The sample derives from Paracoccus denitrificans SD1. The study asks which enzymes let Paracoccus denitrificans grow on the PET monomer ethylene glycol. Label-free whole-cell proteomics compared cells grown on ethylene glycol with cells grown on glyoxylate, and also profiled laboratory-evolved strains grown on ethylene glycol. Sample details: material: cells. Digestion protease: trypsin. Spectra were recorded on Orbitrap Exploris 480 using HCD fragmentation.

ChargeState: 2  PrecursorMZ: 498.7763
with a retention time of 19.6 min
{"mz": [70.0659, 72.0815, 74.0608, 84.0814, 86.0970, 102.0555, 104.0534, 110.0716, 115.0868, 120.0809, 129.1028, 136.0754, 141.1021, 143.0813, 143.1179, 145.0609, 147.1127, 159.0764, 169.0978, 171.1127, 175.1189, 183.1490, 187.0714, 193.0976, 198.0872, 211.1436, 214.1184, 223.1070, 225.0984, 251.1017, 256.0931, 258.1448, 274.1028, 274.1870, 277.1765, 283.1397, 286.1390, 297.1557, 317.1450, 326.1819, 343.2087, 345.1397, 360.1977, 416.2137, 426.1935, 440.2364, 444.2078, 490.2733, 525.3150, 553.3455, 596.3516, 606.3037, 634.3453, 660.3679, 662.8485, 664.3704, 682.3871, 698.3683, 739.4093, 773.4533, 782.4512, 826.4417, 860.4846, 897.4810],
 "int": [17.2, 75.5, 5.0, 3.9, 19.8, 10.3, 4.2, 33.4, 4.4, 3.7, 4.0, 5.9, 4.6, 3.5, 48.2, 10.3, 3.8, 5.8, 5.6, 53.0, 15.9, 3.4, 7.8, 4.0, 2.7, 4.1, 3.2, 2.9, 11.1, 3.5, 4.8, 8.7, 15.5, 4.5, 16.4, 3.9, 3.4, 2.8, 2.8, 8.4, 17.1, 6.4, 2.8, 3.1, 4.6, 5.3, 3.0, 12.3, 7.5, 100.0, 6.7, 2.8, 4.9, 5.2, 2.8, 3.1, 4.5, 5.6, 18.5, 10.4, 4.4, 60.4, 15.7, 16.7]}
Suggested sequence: VASGEPLPAR (almost certain, 99%)
Mods: none
Precursor mass error: -2.0 ppm
Intensity explained: 74%
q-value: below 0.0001
Protein: 3-methylcrotonoyl-CoA carboxylase, alpha subunit (Pden_3639, A1B862)
Organism: Paracoccus denitrificans
Precursor neutral mass: 995.538 Da
Explained peaks: 70.0659: P immonium; 72.0815: V immonium; 86.0970: L/I immonium; 102.0555: E immonium; 141.1021: PA-CO internal; 143.1179: a2; 145.0609: SG internal; 159.0764: AS internal; 169.0978: PA internal; 171.1127: b2; 175.1189: y1; 183.1490: PL-CO internal; 187.0714: GE internal; 211.1436: PL internal; 256.0931: SGE-H2O internal; 258.1448: b3; 274.1028: SGE internal; 277.1765: y5 2+; 297.1557: b4-H2O; 326.1819: y3-NH3; 343.2087: y3; 345.1397: ASGE internal; 416.2137: a5; 426.1935: b5-H2O; 440.2364: y9-H2O 2+; 444.2078: b5; 553.3455: y5; 682.3871: y6; 739.4093: y7; 826.4417: y8; 897.4810: y9